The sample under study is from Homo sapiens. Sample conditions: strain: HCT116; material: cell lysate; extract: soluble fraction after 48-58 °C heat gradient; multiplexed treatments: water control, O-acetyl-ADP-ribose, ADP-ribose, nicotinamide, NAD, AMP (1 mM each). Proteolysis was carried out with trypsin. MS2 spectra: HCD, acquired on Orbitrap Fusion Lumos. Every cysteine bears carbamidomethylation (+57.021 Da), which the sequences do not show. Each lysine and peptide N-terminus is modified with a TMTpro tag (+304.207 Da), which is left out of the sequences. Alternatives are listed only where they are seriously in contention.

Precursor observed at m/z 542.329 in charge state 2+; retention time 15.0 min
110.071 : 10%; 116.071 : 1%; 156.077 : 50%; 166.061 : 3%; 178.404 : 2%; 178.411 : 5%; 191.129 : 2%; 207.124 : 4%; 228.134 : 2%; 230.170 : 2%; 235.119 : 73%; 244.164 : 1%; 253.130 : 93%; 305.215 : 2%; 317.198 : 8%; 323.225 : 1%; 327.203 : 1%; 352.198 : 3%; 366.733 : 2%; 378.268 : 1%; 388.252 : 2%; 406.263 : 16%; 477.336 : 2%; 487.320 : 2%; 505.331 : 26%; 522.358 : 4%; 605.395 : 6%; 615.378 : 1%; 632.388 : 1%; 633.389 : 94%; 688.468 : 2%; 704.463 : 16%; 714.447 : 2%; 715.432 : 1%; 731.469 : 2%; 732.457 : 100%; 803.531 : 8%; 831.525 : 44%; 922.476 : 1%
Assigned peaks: 732.457 (b4); 633.389 (b3); 253.130 (y2); 235.119 (y2-H2O); 156.077 (y1); 831.525 (b5); 505.331 (b2); 704.463 (a4); 406.263 (b1); 110.071 (H immonium); 803.531 (a5); 605.395 (a3); 352.198 (y3); 487.320 (b2-H2O); 477.336 (a2); 305.215 (cleaved tag); 228.134 (internal-VQ); 714.447 (b4-H2O); 378.268 (a1); 715.432 (b4-NH3); 615.378 (b3-H2O); 327.203 (internal-VQV)
Leading candidate: TVQVVPH
Assignment confidence: 99%
Modified residues: only the fixed ones
Elemental formula: C43[13C]7H83N11[15N]2O13
Matched intensity: 93%
Backbone bonds with an ion: 6 of 6
Residues whose order the peaks leave open: none